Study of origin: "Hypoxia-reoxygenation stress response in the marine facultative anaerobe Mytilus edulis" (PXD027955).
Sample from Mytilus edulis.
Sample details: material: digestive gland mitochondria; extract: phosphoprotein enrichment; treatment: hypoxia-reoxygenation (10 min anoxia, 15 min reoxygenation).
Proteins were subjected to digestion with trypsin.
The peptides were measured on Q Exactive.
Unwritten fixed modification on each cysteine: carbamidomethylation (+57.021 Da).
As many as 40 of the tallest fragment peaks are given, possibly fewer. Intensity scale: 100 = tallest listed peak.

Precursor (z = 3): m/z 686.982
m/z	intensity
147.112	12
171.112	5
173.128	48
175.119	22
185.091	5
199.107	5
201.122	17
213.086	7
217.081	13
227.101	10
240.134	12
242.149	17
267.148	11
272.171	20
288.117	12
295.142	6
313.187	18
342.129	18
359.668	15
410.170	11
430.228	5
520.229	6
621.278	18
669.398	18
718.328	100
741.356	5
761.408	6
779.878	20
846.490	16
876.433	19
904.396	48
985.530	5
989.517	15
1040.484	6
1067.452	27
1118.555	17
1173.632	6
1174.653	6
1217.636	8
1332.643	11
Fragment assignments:
m/z 718.328: y6
m/z 904.396: y8
m/z 1067.452: y9
m/z 175.119: y1
m/z 669.398: b7
m/z 621.278: y5
m/z 313.187: b3
m/z 242.149: b2
m/z 359.668: y6²⁺
m/z 227.101: int EP
m/z 520.229: y4
m/z 199.107: int PT
m/z 171.112: int AV
Matches:
1) IQAVVASYCYGEPTCGQR, secure
Molecular formula: C87H135N25O29S2
Calculated monoisotopic mass: 2057.9299 Da
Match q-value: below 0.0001
From protein: SCP2 (MEDL_30996, A0A8S3SGH8)
Protein positions: 49-66
Precursor neutral mass: 2057.924 Da